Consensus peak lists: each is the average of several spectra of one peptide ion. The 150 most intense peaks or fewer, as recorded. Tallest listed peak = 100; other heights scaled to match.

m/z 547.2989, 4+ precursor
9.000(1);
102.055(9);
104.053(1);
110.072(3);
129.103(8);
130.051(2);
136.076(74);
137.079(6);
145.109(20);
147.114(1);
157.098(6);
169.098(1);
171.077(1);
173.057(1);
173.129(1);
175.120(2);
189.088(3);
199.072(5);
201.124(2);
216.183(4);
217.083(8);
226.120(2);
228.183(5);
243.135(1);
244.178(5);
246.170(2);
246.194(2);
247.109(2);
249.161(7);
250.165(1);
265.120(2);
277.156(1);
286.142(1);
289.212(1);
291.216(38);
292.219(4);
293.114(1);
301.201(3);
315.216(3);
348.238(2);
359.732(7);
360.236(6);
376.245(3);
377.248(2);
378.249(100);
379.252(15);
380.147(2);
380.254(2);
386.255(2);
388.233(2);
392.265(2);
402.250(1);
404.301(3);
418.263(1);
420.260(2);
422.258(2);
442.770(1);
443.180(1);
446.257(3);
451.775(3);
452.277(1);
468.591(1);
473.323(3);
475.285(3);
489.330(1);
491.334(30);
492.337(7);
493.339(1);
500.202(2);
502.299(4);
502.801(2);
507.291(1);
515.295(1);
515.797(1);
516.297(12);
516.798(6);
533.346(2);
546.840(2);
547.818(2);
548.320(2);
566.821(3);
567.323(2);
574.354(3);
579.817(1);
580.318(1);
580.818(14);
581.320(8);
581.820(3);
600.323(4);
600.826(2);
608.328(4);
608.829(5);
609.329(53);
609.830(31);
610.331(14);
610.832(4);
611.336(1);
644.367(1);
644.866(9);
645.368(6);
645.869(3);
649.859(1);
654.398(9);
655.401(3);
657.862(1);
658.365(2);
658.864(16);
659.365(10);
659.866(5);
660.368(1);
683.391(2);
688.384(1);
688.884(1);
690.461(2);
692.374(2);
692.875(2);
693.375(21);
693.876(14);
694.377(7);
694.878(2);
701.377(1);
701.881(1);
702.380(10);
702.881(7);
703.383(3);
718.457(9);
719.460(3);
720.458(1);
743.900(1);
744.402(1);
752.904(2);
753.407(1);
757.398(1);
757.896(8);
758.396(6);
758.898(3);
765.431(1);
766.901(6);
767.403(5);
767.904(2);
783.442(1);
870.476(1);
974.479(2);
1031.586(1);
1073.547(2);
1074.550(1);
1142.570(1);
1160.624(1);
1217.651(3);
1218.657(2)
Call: [iTRAQ4plex]-VAMK[iTRAQ4plex]PSEEGVSEYLSK[iTRAQ4plex] (0.99)
Modifications: an iTRAQ 4-plex tag on the N-terminus, an iTRAQ 4-plex tag on K4 and an iTRAQ 4-plex tag on K16
Elemental formula: C88[13C]9H160N21[15N]3O30S
Bonds covered: 14 of 15
Residues the ladder does not order: P5-S6
Annotation: 291.216 [y1]; 378.249 [y2]; 491.334 [y3]; 246.170 [y3++]; 654.398 [y4]; 783.442 [y5]; 870.476 [y6]; 244.178 [b1]; 315.216 [b2]; 446.257 [b3]; 718.457 [b4]; 359.732 [b4++]; 451.775 [b6++]; 1031.586 [b7]; 516.297 [b7++]; 1160.624 [b8]; 580.818 [b8++]; 1217.651 [b9]; 609.329 [b9++]; 658.864 [b10++]; 702.380 [b11++]; 766.901 [b12++]; 360.236 [y2-H2O]; 473.323 [y3-H2O]; 765.431 [y5-H2O]; 442.770 [b6-H2O++]; 507.291 [b7-H2O++]; 600.323 [b9-H2O++]; 649.859 [b10-H2O++]; 693.375 [b11-H2O++]; 757.896 [b12-H2O++]; 216.183 [a1]; 418.263 [a3]; 690.461 [a4]; 129.103 [internal GV-CO]; 157.098 [internal GV]; 173.129 [internal LS-CO]; 189.088 [internal SE-CO]; 199.072 [internal SE-H2O]; 201.124 [internal LS]; 217.083 [internal SE]; 249.161 [internal YL-CO]; 265.120 [internal EY-CO]; 277.156 [internal YL]; 286.142 [internal EGV]; 293.114 [internal EY]; 380.147 [internal SEY]; 443.180 [internal PSEE]; 475.285 [internal AMK[iTRAQ4plex]]; 500.202 [internal PSEEG]; 102.055 [Imm-E]; 104.053 [Imm-M]; 136.076 [Imm-Y]; 145.109 [whole tag]; 137.079 [Imm-Y 13C]; 250.165 [internal YL-CO 13C]; 292.219 [y1 13C]; 379.252 [y2 13C]; 380.254 [y2 13C2]; 452.277 [b6++ 13C]; 492.337 [y3 13C]; 493.339 [y3 13C2]; 516.798 [b7++ 13C]; 581.320 [b8++ 13C]; 581.820 [b8++ 13C2]; 600.826 [b9-H2O++ 13C]; 609.830 [b9++ 13C]; 610.331 [b9++ 13C2]; 610.832 [b9++ 13C3]; 655.401 [y4 13C]; 659.365 [b10++ 13C]; 659.866 [b10++ 13C2]; 660.368 [b10++ 13C3]; 693.876 [b11-H2O++ 13C]; 694.377 [b11-H2O++ 13C2]; 694.878 [b11-H2O++ 13C3]; 702.881 [b11++ 13C]; 703.383 [b11++ 13C2]; 719.460 [b4 13C]; 720.458 [b4 13C2]; 758.396 [b12-H2O++ 13C]; 758.898 [b12-H2O++ 13C2]; 767.403 [b12++ 13C]; 767.904 [b12++ 13C2]; 1218.657 [b9 13C]

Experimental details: The biological source of the sample is Plasmodium falciparum. Note that fragmentation was by HCD.